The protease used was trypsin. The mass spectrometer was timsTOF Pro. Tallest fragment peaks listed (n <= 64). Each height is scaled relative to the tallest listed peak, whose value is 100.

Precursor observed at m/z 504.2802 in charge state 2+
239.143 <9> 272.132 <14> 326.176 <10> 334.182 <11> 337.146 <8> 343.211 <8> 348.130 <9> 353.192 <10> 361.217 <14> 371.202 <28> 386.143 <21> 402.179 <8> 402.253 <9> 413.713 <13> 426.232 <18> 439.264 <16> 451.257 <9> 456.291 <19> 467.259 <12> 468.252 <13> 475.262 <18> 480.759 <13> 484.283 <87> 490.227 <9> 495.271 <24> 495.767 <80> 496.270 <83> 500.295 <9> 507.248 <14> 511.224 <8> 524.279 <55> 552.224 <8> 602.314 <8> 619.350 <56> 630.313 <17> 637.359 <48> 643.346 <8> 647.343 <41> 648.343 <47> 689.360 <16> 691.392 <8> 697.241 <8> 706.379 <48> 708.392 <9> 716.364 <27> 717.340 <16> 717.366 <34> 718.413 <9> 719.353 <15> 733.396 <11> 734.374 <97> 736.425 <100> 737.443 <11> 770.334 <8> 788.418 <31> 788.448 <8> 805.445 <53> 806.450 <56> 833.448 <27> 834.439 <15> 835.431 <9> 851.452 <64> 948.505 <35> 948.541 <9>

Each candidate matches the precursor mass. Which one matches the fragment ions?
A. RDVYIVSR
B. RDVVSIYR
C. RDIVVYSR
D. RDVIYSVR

Candidate D. Tally of matched b and y ions: 9 for A, 7 for B, 7 for C and 12 for D.

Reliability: very strong, 99%
Fragment ions: y6 at 736.425, b6 at 734.374, b4 at 484.283, p-17^2 M+1 at 496.270, p-17^2 at 495.767, y7 at 851.452, y5-18 at 619.350, y4 at 524.279, a7 at 805.445, y5 at 637.359, a6 at 706.379, b5 at 647.343, b3 at 371.202, b7 at 833.448, b6-18 at 716.364, p-18^2 at 495.271, a4 at 456.291, y7^2 at 426.232, b5-17 at 630.313, b6-17 at 717.340, y7-17 at 834.439, b2 at 272.132, y3 at 361.217, y4-17 at 507.248, b4-17 at 467.259, b3-18 at 353.192, y6-18 at 718.413, a3 at 343.211